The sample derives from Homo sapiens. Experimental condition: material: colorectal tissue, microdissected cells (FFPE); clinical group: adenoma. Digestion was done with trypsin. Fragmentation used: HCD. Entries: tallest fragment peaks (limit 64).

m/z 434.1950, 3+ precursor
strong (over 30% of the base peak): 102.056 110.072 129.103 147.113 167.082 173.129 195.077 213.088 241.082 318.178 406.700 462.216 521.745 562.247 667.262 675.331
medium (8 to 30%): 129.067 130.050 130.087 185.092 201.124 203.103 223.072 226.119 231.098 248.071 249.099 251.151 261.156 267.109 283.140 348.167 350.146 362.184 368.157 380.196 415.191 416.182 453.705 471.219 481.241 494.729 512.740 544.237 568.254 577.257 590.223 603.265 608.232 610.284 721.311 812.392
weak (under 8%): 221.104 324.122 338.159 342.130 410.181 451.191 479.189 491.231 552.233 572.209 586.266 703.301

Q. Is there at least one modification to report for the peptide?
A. Reportable modification: yes; deamidation on N8.

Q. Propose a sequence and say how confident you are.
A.
1. EETEHLEN[Deamidated]GNK: 99%

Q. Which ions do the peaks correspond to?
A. 102.056: a1+ | 110.072: H immonium | 129.103: y1-H2O+ | 130.087: y1-NH3+ | 147.113: y1+ | 231.098: a2+ | 241.082: b2-H2O+ | 249.099: internal EH-H2O | 251.151: internal HL | 261.156: y2+ | 267.109: internal EH | 318.178: y3+ | 342.130: b3-H2O+ | 348.167: y9+++ | 350.146: internal TEH-H2O | 362.184: internal EHL-H2O | 368.157: internal TEH | 380.196: internal EHL | 406.700: y7++ | 415.191: y4-H2O+ | 416.182: y4-NH3+ | 462.216: y8-H2O++ | 471.219: y8++ | 481.241: internal TEHL | 512.740: y9-H2O++ | 521.745: y9++ | 544.237: y5-H2O+ | 562.247: y5+ | 577.257: y10-H2O++ | 586.266: y10++ | 608.232: b5-H2O+ | 675.331: y6+ | 721.311: b6-H2O+ | 812.392: y7+